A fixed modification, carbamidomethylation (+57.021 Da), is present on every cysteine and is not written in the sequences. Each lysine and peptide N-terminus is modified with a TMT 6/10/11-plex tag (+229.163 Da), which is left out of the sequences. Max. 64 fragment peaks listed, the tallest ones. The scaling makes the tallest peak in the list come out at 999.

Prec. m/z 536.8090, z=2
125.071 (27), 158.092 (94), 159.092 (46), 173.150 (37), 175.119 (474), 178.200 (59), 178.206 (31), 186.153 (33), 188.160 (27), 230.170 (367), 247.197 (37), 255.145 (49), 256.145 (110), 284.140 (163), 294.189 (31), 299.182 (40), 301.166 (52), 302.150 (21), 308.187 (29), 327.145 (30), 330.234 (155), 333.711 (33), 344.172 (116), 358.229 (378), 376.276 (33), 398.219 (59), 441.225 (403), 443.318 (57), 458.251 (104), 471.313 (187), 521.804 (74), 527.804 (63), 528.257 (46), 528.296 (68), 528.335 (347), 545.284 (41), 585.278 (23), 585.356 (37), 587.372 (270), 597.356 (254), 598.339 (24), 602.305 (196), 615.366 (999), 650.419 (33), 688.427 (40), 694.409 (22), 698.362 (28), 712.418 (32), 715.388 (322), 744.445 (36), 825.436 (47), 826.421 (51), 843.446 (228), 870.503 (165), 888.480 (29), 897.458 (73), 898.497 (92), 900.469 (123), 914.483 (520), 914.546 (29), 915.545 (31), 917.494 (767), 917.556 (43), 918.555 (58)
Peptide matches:
- QLGSPWR: weak, 50%
- QIGSPWR: weak, 50%
Assigned peaks for the first candidate: 615.366 = b4, 175.119 = y1, 441.225 = y3-NH3, 358.229 = b1, 230.170 = cleaved tag, 528.335 = b3, 715.388 = y6, 587.372 = a4, 597.356 = b4-H2O, 602.305 = y5, 471.313 = b2, 870.503 = a6, 284.140 = int. PW, 330.234 = a1, 344.172 = y2-NH3, 256.145 = int. PW-CO, 458.251 = y3, 158.092 = y1-NH3, 898.497 = b6, 528.296 = p-NH3 2+, 527.804 = p-H2O 2+, 443.318 = a2, 159.092 = Imm-W, 528.257 = y4-NH3, 545.284 = y4, 712.418 = b5, 698.362 = y6-NH3, 598.339 = b4-NH3, 585.278 = y5-NH3, 694.409 = b5-H2O

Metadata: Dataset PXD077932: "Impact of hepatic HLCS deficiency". Species: Mus musculus. The sample: run type: fraction series; material: liver; genotype: Hlcs floxed; time: 24 h fasted; tmt mix: eGFP-injected control and iCre-injected Hlcs liver knockout; fraction: 5. Cleaved with trypsin. Instrument and fragmentation method: Orbitrap Fusion Lumos, HCD.